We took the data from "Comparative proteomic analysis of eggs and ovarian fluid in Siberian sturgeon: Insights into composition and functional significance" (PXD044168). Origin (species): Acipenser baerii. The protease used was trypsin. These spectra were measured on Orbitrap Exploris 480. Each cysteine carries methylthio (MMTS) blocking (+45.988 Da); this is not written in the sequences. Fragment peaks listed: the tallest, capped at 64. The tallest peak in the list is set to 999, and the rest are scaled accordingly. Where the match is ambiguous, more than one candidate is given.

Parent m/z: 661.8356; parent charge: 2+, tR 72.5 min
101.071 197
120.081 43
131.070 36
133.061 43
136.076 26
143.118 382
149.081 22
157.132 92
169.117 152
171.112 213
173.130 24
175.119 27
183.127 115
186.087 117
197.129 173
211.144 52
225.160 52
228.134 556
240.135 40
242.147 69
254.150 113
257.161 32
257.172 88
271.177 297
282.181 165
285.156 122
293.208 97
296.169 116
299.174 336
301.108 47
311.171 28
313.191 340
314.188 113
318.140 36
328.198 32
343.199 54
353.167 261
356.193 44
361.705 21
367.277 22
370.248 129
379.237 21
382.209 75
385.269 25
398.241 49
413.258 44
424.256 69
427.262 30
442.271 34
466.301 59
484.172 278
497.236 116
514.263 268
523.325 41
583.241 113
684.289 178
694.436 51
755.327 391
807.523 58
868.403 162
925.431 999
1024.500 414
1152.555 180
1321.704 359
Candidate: GLGAVGLATVMGCK (near certain, 99%)
Formula: C55H99N15O16S3; Precursor mass error: +0.8 ppm; Bond coverage: 9 of 13; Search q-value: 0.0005
Fragment assignments: {"484.172": "y4", "583.241": "y5", "684.289": "y6", "755.327": "y7", "868.403": "y8", "925.431": "y9", "1024.500": "y10", "1152.555": "y12", "171.112": "b2", "228.134": "b3", "299.174": "b4", "398.241": "b5", "143.118": "a2", "271.177": "a4", "370.248": "a5", "285.156": "internal GAVG", "343.199": "internal GLAT"}